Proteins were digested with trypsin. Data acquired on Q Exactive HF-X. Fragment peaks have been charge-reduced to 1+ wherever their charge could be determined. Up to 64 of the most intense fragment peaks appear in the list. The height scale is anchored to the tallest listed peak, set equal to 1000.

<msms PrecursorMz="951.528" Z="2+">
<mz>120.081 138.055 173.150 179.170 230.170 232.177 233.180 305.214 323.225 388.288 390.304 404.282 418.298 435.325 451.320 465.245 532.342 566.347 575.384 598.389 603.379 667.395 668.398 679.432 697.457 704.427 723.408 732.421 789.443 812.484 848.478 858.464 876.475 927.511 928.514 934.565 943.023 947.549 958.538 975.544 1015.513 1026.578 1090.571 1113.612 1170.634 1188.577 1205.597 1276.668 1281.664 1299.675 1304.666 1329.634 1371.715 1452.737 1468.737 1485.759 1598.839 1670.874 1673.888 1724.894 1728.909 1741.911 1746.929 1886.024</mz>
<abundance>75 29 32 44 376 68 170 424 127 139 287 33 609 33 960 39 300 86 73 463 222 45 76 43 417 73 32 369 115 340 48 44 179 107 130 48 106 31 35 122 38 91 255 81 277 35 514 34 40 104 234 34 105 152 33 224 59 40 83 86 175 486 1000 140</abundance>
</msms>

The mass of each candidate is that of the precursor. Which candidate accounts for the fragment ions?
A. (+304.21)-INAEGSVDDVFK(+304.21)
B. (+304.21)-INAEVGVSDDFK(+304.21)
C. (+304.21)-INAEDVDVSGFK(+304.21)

Option A, (+304.21)-INAEGSVDDVFK(+304.21).

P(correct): 99%
Identified fragments:
m/z 120.081: imm. F
m/z 305.214: cleaved tag
m/z 390.304: a1
m/z 418.298: b1
m/z 451.320: y1
m/z 532.342: b2
m/z 575.384: a3
m/z 598.389: y2
m/z 603.379: b3
m/z 697.457: y3
m/z 704.427: a4
m/z 732.421: b4
m/z 789.443: b5
m/z 812.484: y4
m/z 848.478: a6
m/z 858.464: b6-H2O
m/z 876.475: b6
m/z 927.511: y5
m/z 947.549: a7
m/z 975.544: b7
m/z 1026.578: y6
m/z 1090.571: b8
m/z 1113.612: y7
m/z 1170.634: y8
m/z 1188.577: b9-NH3
m/z 1205.597: b9
m/z 1276.668: a10
m/z 1281.664: y9-H2O
m/z 1299.675: y9
m/z 1304.666: b10